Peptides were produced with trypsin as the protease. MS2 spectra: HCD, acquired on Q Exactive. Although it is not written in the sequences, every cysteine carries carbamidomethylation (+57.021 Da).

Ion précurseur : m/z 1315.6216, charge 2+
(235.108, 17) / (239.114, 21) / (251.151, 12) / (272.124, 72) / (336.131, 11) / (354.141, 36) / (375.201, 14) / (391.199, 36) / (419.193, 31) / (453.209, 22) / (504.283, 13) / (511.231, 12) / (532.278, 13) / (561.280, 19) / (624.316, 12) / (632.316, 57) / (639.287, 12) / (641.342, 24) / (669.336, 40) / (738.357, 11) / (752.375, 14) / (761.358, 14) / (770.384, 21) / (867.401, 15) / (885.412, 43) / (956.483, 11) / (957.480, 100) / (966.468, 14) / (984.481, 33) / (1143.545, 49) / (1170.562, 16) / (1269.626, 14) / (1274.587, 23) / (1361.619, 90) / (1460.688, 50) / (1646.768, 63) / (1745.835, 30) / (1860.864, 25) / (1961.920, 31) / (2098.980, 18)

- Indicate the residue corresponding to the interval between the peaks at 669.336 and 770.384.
  The two peaks differ by 101.048; this matches threonine (T), residue mass 101.048.

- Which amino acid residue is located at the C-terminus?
  Arginine, i.e. R.

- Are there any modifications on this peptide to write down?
  No, none to report.

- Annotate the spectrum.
  375.201 y_3; 561.280 y_4; 632.316 y_5; 761.358 y_6; 957.480 y_8; 1143.545 y_10; 1274.587 y_11; 1361.619 y_12; 1460.688 y_13; 1646.768 y_14; 1745.835 y_15; 1860.864 y_16; 1961.920 y_17; 2098.980 y_18; 272.124 b_3; 419.193 b_4; 532.278 b_5; 669.336 b_6; 770.384 b_7; 885.412 b_8; 984.481 b_9; 1170.562 b_10; 1269.626 b_11; 752.375 b_7-H2O; 867.401 b_8-H2O; 966.468 b_9-H2O; 391.199 a_4; 504.283 a_5; 641.342 a_6; 956.483 a_9; 239.114 internal HT; 251.151 internal IH; 336.131 internal HTD-H2O; 354.141 internal HTD; 453.209 internal HTDV

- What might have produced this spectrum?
  GVDFIHTDVWVSMGEPVEAWAER (high, 99%)

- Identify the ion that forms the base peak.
  What appears at m/z 957.480 is y_8, namely the last 8 residues (PVEAWAER), charge 1+.

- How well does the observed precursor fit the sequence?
  The theoretical value, m/z 1315.6208, yields a relative error of +0.6 ppm.